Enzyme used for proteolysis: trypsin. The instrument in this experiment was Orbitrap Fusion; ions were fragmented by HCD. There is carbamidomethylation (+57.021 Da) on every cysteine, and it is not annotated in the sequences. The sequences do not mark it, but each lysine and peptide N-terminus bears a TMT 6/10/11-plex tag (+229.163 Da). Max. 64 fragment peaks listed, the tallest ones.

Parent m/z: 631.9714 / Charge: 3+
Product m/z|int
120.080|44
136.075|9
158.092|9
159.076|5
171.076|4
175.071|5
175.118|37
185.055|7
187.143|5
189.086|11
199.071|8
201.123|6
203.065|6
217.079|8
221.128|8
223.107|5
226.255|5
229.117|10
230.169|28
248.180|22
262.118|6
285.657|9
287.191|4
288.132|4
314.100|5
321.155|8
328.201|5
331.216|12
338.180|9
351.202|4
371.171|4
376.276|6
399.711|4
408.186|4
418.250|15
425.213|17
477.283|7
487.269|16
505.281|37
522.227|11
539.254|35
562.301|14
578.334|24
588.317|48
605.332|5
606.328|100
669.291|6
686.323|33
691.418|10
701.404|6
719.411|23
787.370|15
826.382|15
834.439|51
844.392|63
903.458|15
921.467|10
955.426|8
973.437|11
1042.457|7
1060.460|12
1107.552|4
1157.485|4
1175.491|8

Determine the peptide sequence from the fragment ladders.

A precursor at m/z 631.9714 with charge 3+ means a neutral mass of 1892.892 Da.

Start at 19.018 (water plus a proton) and follow the y series from the C-terminus:
y1 175.118: +156.100 = R
y2 338.180: +163.062 = Y
y3 425.213: +87.033 = S
y4 539.254: +114.041 = N
y5 686.323: +147.069 = F
y6 787.370: +101.047 = T
y7 844.392: +57.022 = G
y8 973.437: +129.045 = E
y9 1060.460: +87.023 = S
y10 1175.491: +115.031 = D
Step from the final y ion to the whole peptide (MH+): 718.41 = an unresolved gap

b ladder, read from the N-terminal end, beginning with a proton (1.007):
b1 331.216: +330.209 = T with the terminal +229.16
b2 418.250: +87.034 = S
b3 505.281: +87.031 = S
b4 606.328: +101.047 = T
b5 719.411: +113.083 = L/I
b6 834.439: +115.028 = D
b7 921.467: +87.028 = S

We match the spectrum to TSSTLDSEGTFNSYR, calculated mass 1892.895 Da. These steps cannot tell L from I.

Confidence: 99%
Peaks accounted for:
606.328  b4
844.392  y7
834.439  b6
588.317  b4-H2O
120.080  immonium F
505.281  b3
175.118  y1
539.254  y4
686.323  y5
230.169  tag ion
578.334  a4
719.411  b5
425.213  y3
487.269  b3-H2O
418.250  b2
787.370  y6
826.382  y7-H2O
903.458  b7-H2O
1060.460  y9
331.216  b1
189.086  internal-ST
522.227  y4-NH3
973.437  y8
921.467  b7
229.117  internal-LD
691.418  a5
136.075  immonium Y
158.092  y1-NH3
338.180  y2
321.155  y2-NH3
955.426  y8-H2O
1175.491  y10
477.283  a3
1042.457  y9-H2O
185.055  internal-DS-H2O
201.123  internal-LD-CO
669.291  y5-NH3
262.118  internal-FN
701.404  b5-H2O
203.065  internal-DS
175.071  internal-SS
159.076  internal-GT
171.076  internal-ST-H2O
1157.485  y10-H2O
408.186  y3-NH3